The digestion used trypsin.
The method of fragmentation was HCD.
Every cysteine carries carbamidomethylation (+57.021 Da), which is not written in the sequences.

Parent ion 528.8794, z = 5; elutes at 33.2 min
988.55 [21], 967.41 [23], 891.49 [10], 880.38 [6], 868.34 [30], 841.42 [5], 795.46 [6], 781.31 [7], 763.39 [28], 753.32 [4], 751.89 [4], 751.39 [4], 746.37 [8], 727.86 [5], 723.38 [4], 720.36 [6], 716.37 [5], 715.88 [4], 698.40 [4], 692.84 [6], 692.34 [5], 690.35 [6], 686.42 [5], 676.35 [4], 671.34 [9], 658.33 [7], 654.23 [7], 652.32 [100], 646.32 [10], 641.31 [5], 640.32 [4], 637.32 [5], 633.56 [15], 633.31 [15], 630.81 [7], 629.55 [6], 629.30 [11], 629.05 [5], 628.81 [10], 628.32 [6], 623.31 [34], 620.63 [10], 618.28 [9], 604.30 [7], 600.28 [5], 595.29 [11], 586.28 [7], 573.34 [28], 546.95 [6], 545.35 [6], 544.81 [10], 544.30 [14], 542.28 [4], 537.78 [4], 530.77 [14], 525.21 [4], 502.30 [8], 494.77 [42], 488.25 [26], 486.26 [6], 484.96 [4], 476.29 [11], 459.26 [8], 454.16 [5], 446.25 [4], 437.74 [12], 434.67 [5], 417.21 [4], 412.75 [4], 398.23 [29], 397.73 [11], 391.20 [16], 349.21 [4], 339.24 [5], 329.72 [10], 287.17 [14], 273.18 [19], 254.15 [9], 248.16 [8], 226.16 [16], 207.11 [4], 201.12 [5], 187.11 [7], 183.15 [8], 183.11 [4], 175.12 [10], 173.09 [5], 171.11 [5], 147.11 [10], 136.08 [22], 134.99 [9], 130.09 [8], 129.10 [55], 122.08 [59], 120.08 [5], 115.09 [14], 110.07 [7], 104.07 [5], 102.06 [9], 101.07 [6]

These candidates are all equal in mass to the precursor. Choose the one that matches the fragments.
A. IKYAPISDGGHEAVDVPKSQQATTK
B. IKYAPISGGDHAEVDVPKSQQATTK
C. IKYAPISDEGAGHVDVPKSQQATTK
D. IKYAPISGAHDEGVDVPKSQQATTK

It's B: IKYAPISGGDHAEVDVPKSQQATTK. Matched fragment ions of the b and y series: 17 for A, 19 for B, 16 for C and 16 for D.

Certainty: 99%
What each peak is:
101.07  imm. Q
102.06  imm. E
110.07  imm. H
129.10  y1-H2O
130.09  y1-NH3
136.08  imm. Y
147.11  y1
248.16  y2
287.17  b5++
349.21  y3
437.74  y8-NH3++
446.25  y8++
459.26  b4-NH3
476.29  b4
486.26  y9-NH3++
494.77  y9++
546.95  y15+++
573.34  b5
604.30  y17+++
623.31  y18+++
652.32  y19+++
676.35  y6
686.42  b6
715.88  y13++
746.37  y7-NH3
751.39  y14++
751.89  y14++ M+1
763.39  y7
891.49  y8
988.55  y9